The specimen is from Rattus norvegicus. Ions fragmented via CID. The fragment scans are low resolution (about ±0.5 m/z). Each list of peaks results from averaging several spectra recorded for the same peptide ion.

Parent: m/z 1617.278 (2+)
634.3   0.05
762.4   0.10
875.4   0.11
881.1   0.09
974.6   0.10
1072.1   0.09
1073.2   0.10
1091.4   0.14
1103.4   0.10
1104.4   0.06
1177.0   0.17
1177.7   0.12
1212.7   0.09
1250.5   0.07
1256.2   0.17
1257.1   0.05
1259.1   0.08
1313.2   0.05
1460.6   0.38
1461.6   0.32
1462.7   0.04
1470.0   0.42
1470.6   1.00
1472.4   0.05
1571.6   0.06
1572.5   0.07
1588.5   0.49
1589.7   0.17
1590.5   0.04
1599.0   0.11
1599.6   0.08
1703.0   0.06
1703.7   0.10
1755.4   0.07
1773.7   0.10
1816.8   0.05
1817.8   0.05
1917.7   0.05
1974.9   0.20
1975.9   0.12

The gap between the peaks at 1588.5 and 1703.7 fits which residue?
The difference is 115.2, which corresponds to aspartate (D), residue mass 115.0.

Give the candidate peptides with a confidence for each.
* MYPTDDSAPLPAGTLDQPLFEVIQEAMQR (confidence 0.99)

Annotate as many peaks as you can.
y5 (634.3); y6 +Q (762.4); y7 +I (875.4); y8 +V (974.6); y9 +E (1103.4); y10 +F (1250.5); y12 +PL (1460.6); y13 +Q (1588.5); y14 +D (1703.7); y15 +L (1816.8); y16 +T (1917.7); y17 +G (1974.9); y19^2 +PA (1072.1); y21^2 +PL (1177.0); y22^2 +A (1212.7); y23^2 +S (1256.2); y27^2 (1470.6); b8 (881.1); b10 +PL (1091.4); b17 (1773.7); y13-NH3 (1571.6); b10-H2O (1073.2); y9 iso1 (1104.4); y12 iso1 (1461.6); y13 iso1 (1589.7); y15 iso1 (1817.8); y17 iso1 (1975.9)

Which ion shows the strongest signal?
It is y27^2 at m/z 1470.6: the last 27 residues (PTDDSAPLPAGTLDQPLFEVIQEAMQR), charge 2+.